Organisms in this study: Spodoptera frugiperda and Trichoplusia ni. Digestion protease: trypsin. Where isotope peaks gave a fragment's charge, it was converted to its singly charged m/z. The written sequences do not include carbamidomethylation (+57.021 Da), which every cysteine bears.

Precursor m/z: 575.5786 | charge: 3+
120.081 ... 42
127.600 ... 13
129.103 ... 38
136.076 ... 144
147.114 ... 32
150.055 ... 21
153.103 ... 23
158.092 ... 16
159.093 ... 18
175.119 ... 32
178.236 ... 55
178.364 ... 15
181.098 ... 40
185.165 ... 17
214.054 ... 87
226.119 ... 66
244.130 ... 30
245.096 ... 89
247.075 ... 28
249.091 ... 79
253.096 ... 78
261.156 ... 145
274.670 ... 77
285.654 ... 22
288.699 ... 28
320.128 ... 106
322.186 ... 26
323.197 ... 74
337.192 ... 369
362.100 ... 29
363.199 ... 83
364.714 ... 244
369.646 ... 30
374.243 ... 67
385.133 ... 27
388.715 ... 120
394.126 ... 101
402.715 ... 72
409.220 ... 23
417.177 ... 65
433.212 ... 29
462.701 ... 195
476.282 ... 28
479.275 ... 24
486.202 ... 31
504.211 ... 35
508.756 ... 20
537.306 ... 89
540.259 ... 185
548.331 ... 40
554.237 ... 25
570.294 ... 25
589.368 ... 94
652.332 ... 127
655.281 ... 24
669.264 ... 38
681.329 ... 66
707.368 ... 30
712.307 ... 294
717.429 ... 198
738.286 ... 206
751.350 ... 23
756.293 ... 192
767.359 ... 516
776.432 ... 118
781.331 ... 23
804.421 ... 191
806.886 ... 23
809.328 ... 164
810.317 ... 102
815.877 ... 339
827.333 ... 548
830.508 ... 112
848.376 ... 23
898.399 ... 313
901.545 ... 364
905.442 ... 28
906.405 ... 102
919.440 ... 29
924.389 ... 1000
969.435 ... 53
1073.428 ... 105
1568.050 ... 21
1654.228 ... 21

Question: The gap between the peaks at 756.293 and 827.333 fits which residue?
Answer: Subtraction gives 71.040, which matches the residue mass of alanine (A) (71.037).

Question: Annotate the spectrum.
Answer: Imm-F (120.081), y_1-H2O (129.103), Imm-Y (136.076), y_1 (147.114), y_2-NH3 (244.130), b_2 (253.096), y_2 (261.156), internal-MDD (362.100), b_7-H2O^2+ (369.646), y_3 (374.243), internal-DDY (394.126), internal-PGFN(+0.98) (417.177), internal-PGFN(+0.98)S (504.211), y_4 (537.306), b_5 (554.237), y_5 (652.332), b_6 (669.264), b_7-H2O (738.286), b_7 (756.293), y_6 (767.359), b_8-H2O (809.328), b_8 (827.333), y_7 (898.399), y_8 (969.435)

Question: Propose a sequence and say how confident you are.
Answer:
1. DHPGFN(+0.98)SAMDDYINK (0.98)